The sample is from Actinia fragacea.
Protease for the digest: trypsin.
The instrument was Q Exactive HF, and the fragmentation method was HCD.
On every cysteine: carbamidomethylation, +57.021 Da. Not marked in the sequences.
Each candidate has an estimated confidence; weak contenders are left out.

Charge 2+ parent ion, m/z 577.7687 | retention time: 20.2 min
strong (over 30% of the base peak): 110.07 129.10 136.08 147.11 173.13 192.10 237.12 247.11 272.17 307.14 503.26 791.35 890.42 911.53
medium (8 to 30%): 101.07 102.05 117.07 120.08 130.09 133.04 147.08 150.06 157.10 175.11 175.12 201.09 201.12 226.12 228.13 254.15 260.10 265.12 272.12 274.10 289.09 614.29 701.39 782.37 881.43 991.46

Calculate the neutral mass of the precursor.
The value is 1153.523 Da, the product of (m/z − 1.00728) and 2.

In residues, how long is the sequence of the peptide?
9 residues.

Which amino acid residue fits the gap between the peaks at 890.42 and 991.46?
Difference 101.04, in line with threonine (T) (residue mass 101.05).

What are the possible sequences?
YTVCQPVCK
Certainty: secure, 99%

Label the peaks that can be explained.
147.11 is y_1 | 307.14 is y_2 | 503.26 is y_4 | 791.35 is y_6 | 890.42 is y_7 | 991.46 is y_8 | 265.12 is b_2 | 129.10 is y_1-H2O | 130.09 is y_1-NH3 | 614.29 is y_5-NH3 | 247.11 is b_2-H2O | 237.12 is a_2 | 173.13 is int TV-CO | 201.12 is int TV | 226.12 is int QP | 260.10 is int VC | 289.09 is int CQ | 101.07 is immonium Q | 133.04 is immonium C(cam) | 136.08 is immonium Y